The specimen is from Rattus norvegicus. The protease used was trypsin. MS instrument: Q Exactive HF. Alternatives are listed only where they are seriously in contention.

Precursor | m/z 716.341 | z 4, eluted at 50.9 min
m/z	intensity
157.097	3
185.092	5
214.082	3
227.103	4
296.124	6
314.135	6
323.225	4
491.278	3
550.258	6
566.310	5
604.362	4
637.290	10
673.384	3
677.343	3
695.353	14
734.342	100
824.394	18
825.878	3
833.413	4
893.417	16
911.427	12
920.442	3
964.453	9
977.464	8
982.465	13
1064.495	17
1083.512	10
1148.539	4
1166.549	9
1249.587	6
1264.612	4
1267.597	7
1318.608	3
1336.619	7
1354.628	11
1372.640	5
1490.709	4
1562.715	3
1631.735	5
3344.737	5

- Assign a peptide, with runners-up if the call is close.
    [+304.2071]-SSSEESATTTSPESISGSVPSSGSSGR 0.99

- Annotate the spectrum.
  - y6, 550.258
- y7, 637.290
- y8, 734.342
- y9, 833.413
- y10, 920.442
- y11, 977.464
- y12, 1064.495
- y14, 1264.612
- y16, 1490.709
- b3, 566.310
- b4, 695.353
- b5, 824.394
- b6, 911.427
- b7, 982.465
- b8, 1083.512
- b11, 1372.640
- b4-18, 677.343
- b6-18, 893.417
- b7-18, 964.453
- b9-18, 1166.549
- b10-18, 1267.597
- b11-18, 1354.628
- int SP-28, 157.097
- int SP, 185.092
- int PE, 227.103
- int SPE-18, 296.124
- int SPE, 314.135

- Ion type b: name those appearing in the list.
  b3, b4, b5, b6, b7, b8 and b11.

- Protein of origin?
  UV excision repair protein RAD23 (Rad23a, A6IY71), residues 123 to 149.